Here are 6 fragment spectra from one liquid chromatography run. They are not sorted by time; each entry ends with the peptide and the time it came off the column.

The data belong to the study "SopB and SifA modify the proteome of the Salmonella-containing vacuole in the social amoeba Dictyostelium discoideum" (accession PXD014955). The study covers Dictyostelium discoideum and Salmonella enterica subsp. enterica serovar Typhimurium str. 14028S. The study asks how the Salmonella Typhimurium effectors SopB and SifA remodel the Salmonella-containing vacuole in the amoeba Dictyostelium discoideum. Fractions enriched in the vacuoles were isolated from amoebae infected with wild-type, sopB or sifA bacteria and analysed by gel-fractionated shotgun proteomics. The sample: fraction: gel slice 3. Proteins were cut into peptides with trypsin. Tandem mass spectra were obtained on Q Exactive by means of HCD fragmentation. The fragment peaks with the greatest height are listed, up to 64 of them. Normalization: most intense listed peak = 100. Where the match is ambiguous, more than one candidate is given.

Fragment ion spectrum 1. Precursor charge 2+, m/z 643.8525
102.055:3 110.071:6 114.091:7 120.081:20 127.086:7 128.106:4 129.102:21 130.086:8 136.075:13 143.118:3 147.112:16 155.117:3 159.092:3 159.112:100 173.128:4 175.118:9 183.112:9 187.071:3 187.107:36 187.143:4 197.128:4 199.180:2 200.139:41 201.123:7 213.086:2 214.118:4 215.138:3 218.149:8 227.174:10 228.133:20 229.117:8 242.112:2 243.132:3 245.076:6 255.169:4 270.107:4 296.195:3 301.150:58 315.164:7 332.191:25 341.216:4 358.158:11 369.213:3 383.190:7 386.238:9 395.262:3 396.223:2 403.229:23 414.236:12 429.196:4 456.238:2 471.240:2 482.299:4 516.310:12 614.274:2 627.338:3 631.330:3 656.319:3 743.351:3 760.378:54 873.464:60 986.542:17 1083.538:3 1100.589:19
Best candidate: SVNLLDELANAK
Confidence: almost certain, 99%
Next best: nothing close
Peak assignments: 147.112 y1; 218.149 y2; 332.191 y3; 403.229 y4; 516.310 y5; 760.378 y7; 873.464 y8; 986.542 y9; 1100.589 y10; 187.107 b2; 301.150 b3; 414.236 b4; 129.102 y1-H2O; 130.086 y1-NH3; 200.139 y2-H2O; 201.123 y2-NH3; 315.164 y3-NH3; 627.338 y6-H2O; 743.351 y7-NH3; 396.223 b4-H2O; 159.112 a2; 386.238 a4; 199.180 int. LL-CO; 214.118 int. VN; 215.138 int. EL-CO; 227.174 int. LL; 228.133 int. NL; 229.117 int. LD; 243.132 int. EL; 245.076 int. DE; 341.216 int. NLL; 358.158 int. LDE; 429.196 int. DELA; 471.240 int. LLDE; 102.055 imm E
tR = 17.6 min

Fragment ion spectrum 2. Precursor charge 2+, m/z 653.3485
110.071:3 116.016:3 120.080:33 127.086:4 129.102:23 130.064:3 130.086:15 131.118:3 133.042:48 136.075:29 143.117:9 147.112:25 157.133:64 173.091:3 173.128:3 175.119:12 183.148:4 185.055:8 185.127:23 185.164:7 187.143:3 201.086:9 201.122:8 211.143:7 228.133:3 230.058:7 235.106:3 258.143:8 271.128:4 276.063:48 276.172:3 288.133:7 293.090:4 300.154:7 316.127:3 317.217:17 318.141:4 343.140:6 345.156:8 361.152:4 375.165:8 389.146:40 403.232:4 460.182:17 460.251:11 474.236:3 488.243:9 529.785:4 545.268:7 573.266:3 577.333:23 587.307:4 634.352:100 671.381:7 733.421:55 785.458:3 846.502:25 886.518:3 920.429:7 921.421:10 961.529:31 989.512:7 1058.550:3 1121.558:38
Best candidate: ALC[Carbamidomethyl]DLVGPYGIK
Confidence: almost certain, 99%
Next best: nothing close
Peak assignments: 147.112 y1; 317.217 y3; 577.333 y5; 634.352 y6; 733.421 y7; 846.502 y8; 961.529 y9; 1121.558 y10; 185.127 b2; 345.156 b3; 460.182 b4; 573.266 b5; 129.102 y1-H2O; 130.086 y1-NH3; 157.133 a2; 545.268 a5; 276.063 int. C[Carbamidomethyl]D; 318.141 int. GPY; 375.165 int. GPYG; 389.146 int. LC[Carbamidomethyl]D; 133.042 imm C(cam); 136.075 imm Y
tR = 16.5 min

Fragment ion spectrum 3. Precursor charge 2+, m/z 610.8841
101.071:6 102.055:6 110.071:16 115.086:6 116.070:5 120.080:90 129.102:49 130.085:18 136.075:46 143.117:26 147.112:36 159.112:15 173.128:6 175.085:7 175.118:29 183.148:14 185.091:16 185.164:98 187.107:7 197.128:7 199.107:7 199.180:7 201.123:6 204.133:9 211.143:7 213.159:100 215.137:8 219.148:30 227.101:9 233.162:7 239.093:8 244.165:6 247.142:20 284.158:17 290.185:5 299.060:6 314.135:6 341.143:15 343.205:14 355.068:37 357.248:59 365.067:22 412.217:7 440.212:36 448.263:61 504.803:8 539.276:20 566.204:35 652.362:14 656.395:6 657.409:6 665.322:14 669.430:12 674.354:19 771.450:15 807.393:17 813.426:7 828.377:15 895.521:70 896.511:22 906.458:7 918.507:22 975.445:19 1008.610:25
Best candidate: LVLPENVVPIK
Confidence: almost certain, 99%
Next best: nothing close
Peak assignments: 147.112 y1; 357.248 y3; 669.430 y6; 895.521 y8; 448.263 y8 2+; 1008.610 y9; 504.803 y9 2+; 213.159 b2; 129.102 y1-H2O; 130.085 y1-NH3; 185.164 a2; 341.143 int. PEN; 440.212 int. PENV; 539.276 int. PENVV; 102.055 imm E
tR = 16.5 min

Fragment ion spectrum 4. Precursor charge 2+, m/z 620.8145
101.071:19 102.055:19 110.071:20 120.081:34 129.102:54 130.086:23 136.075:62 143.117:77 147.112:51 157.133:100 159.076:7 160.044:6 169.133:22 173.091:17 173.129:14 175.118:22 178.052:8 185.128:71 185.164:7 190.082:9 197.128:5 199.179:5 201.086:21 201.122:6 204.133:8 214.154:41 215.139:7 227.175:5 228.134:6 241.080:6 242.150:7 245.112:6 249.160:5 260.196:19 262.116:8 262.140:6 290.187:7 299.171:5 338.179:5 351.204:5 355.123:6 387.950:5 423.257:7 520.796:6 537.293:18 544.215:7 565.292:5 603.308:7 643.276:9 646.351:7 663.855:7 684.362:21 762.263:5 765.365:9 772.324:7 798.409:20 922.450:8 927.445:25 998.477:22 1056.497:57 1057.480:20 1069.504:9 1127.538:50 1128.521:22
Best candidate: IAEENFNYLK
Confidence: almost certain, 99%
Next best: nothing close
Peak assignments: 147.112 y1; 260.196 y2; 423.257 y3; 537.293 y4; 684.362 y5; 798.409 y6; 927.445 y7; 1056.497 y8; 1127.538 y9; 185.128 b2; 129.102 y1-H2O; 130.086 y1-NH3; 157.133 a2; 173.091 int. AE-CO; 201.086 int. AE; 262.116 int. NF; 102.055 imm E; 120.081 imm F; 136.075 imm Y
tR = 12.3 min

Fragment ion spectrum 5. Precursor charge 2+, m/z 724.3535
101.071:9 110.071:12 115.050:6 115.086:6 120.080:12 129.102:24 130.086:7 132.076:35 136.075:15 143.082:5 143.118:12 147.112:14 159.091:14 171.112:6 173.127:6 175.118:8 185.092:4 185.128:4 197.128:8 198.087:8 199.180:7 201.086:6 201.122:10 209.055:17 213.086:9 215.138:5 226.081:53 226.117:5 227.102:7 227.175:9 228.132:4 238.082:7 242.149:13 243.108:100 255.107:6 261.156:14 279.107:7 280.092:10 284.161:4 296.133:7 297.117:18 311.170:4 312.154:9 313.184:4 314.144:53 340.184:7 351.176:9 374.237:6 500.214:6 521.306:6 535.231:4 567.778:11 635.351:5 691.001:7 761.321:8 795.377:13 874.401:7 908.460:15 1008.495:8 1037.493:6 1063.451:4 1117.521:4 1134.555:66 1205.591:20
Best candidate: NQAPELC[Carbamidomethyl]NFLNK
Confidence: almost certain, 99%
Next best: nothing close
Peak assignments: 147.112 y1; 261.156 y2; 374.237 y3; 521.306 y4; 635.351 y5; 795.377 y6; 908.460 y7; 1134.555 y9; 567.778 y9 2+; 1205.591 y10; 243.108 b2; 314.144 b3; 129.102 y1-H2O; 130.086 y1-NH3; 1117.521 y9-NH3; 226.081 b2-NH3; 296.133 b3-H2O; 297.117 b3-NH3; 227.102 int. PE; 228.132 int. LN; 340.184 int. PEL; 500.214 int. PELC[Carbamidomethyl]; 535.231 int. LC[Carbamidomethyl]NF; 761.321 int. PELC[Carbamidomethyl]NF; 101.071 imm Q; 120.080 imm F
tR = 14.5 min

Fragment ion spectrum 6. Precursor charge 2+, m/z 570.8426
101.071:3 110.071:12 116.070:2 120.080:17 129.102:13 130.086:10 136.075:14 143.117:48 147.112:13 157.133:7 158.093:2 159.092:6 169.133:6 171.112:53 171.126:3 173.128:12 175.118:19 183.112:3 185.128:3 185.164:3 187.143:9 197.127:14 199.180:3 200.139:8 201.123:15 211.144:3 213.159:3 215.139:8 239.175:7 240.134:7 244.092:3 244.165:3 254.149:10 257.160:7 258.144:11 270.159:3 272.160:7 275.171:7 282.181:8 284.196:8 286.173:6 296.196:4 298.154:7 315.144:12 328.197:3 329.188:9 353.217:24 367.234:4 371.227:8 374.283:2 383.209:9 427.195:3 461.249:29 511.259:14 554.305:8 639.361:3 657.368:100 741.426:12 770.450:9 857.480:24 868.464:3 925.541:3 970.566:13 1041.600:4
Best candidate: VALSIPVWQK
Confidence: almost certain, 99%
Next best: nothing close
Peak assignments: 147.112 y1; 275.171 y2; 461.249 y3; 657.368 y5; 329.188 y5 2+; 770.450 y6; 857.480 y7; 970.566 y8; 1041.600 y9; 171.112 b2; 284.196 b3; 371.227 b4; 129.102 y1-H2O; 130.086 y1-NH3; 257.160 y2-H2O; 258.144 y2-NH3; 353.217 b4-H2O; 143.117 a2; 157.133 int. AL-CO; 169.133 int. PV-CO; 173.128 int. LS-CO; 183.112 int. LS-H2O; 185.128 int. AL; 197.127 int. PV; 201.123 int. LS; 211.144 int. IP; 254.149 int. ALS-H2O; 272.160 int. ALS; 315.144 int. WQ; 383.209 int. PVW; 101.071 imm Q; 159.092 imm W
tR = 16.4 min